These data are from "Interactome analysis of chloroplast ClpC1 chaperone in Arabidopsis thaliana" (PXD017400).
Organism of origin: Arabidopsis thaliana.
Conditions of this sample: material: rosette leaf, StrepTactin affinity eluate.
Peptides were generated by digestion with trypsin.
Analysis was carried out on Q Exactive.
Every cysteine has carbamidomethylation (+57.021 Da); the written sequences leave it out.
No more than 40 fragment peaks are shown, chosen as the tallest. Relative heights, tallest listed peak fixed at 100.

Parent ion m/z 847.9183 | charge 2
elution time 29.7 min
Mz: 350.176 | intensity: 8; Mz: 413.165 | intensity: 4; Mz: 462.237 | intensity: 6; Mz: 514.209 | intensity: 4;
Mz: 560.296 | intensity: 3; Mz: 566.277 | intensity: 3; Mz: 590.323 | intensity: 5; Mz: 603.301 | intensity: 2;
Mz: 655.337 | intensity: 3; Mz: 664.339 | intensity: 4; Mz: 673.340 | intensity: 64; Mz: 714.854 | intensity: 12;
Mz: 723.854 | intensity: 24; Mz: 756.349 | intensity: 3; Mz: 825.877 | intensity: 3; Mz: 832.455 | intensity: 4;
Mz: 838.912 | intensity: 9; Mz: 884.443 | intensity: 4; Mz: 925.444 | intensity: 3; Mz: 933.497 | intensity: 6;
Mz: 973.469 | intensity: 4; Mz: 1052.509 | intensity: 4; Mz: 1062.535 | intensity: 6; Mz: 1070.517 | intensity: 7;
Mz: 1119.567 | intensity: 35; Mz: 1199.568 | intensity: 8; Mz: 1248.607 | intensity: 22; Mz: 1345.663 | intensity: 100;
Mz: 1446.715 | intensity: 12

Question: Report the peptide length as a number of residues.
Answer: Peptide length = 14 residues.

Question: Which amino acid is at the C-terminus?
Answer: K = lysine.

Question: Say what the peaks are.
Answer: 1345.66 = y11 | 673.34 = y11²⁺ | 1119.57 = y9 | 723.85 = y12²⁺ | 1248.61 = y10 | 1446.72 = y12 | 714.85 = y12-H2O²⁺ | 838.91 = p-H2O²⁺ | 350.18 = b3 | 462.24 = y3 | 1062.54 = y8 | 933.50 = y7 | 590.32 = y4 | 413.17 = internal PEGE | 832.46 = y6 | 664.34 = y11-H2O²⁺ | 560.30 = y9²⁺

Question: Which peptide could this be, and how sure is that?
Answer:
  TFTPEGETLEKWEK 0.99

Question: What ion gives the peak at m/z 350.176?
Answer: The ion at m/z 350.176 is b3, corresponding to the first 3 residues (TFT), charge 1+.